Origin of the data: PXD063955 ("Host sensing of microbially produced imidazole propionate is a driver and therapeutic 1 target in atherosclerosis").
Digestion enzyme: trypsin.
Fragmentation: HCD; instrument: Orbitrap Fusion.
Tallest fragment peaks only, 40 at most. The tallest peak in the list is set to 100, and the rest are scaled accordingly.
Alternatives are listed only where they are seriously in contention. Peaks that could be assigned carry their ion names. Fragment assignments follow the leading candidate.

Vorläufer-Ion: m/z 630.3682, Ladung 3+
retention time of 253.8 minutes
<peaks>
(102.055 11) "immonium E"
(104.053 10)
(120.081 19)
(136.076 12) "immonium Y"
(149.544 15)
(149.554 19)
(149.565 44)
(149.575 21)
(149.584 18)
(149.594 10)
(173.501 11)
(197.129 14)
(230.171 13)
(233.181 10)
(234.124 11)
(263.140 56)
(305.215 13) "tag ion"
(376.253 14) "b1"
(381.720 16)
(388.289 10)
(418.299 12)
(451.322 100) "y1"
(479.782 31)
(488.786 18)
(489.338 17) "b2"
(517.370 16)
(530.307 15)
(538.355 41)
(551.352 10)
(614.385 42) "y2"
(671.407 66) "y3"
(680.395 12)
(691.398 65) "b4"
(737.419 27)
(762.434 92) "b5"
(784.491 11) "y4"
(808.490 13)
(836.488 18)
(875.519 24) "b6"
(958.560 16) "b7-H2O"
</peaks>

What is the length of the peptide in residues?
Its length is 12 residues.

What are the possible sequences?
(tmtpro)-ALSDALTELGYK(tmtpro) (confident)

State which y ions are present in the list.
y1, y2, y3 and y4.

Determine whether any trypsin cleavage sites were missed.
Count: 0.

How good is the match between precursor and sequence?
We calculate m/z 630.3674, so the error is +1.3 ppm.

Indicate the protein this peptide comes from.
Serine hydroxymethyltransferase, cytosolic (Shmt1, P50431), residues 331 to 342.